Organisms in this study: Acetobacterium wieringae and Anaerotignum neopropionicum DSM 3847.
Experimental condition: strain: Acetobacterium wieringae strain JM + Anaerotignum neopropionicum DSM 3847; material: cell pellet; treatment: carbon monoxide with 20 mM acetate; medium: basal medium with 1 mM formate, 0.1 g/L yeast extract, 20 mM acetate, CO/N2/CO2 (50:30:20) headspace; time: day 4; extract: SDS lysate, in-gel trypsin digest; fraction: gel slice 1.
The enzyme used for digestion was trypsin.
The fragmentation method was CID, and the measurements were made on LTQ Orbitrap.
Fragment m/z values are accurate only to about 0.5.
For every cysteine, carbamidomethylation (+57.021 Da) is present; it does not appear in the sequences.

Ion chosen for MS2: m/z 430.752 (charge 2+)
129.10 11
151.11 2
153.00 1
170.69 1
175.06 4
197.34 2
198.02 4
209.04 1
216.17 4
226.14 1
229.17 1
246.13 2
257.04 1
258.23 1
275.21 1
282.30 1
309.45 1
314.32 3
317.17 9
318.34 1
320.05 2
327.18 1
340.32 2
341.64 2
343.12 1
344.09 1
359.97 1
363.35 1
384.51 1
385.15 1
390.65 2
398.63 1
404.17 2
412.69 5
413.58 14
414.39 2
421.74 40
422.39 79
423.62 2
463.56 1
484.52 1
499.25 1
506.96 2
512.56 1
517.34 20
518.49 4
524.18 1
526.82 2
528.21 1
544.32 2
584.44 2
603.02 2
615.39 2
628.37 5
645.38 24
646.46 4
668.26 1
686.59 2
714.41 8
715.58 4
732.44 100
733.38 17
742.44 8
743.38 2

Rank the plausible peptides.
KSQSIAAR (confidence 0.99)

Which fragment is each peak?
y(1) at 175.06; b(2)-H2O at 198.02; b(2) at 216.17; y(2) at 246.13; y(3) at 317.17; precursor-H2O^2 at 421.74; y(5) at 517.34; y(5) M+1 at 518.49; b(5) at 544.32; b(6) at 615.39; y(6)-NH3 at 628.37; y(6) at 645.38; y(6) M+1 at 646.46; y(7)-H2O at 714.41; y(7)-H2O M+1 at 715.58; y(7) at 732.44; y(7) M+1 at 733.38

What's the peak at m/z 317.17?
mz=317.17; ion=y(3); description=the last 3 residues (AAR), charge 1+

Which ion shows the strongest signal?
The identity of the m/z 732.44 peak is y(7): the last 7 residues (SQSIAAR), charge 1+.